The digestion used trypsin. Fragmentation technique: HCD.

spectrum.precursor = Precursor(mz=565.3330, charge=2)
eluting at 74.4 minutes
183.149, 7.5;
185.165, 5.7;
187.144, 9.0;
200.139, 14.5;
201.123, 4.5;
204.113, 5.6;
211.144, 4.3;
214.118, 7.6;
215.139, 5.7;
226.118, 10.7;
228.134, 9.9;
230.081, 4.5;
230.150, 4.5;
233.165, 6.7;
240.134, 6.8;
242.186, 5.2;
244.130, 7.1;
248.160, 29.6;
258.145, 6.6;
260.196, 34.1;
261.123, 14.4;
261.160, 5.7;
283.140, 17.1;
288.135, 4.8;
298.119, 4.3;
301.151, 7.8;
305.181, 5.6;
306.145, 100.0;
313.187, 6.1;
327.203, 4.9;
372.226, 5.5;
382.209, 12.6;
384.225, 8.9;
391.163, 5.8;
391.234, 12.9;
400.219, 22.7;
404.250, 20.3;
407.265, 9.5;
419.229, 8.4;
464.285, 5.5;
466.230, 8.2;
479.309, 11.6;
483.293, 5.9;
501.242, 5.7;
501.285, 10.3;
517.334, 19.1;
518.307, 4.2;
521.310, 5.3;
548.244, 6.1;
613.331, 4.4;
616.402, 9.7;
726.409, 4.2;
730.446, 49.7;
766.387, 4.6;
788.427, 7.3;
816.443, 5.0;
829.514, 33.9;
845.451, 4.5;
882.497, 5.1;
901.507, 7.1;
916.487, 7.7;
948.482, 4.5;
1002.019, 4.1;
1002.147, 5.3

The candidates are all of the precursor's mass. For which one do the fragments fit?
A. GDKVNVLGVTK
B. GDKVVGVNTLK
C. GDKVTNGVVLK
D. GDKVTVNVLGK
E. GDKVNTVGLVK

GDKVNVLGVTK, labeled A. Compare the matched b and y ions: 12 for A, 6 for B, 6 for C, 5 for D and 6 for E.

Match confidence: firm
Annotation:
- y2-H2O, 230.150
- int GVT-H2O, 240.134
- y2, 248.160
- int GVT, 258.145
- b3-H2O, 283.140
- b3, 301.151
- int VNV, 313.187
- int NVL, 327.203
- a4, 372.226
- b4-H2O, 382.209
- int NVLG, 384.225
- b4, 400.219
- y4, 404.250
- y9(2+), 479.309
- y5, 517.334
- b6, 613.331
- y6, 616.402
- b7, 726.409
- y7, 730.446
- y8, 829.514
- b9, 882.497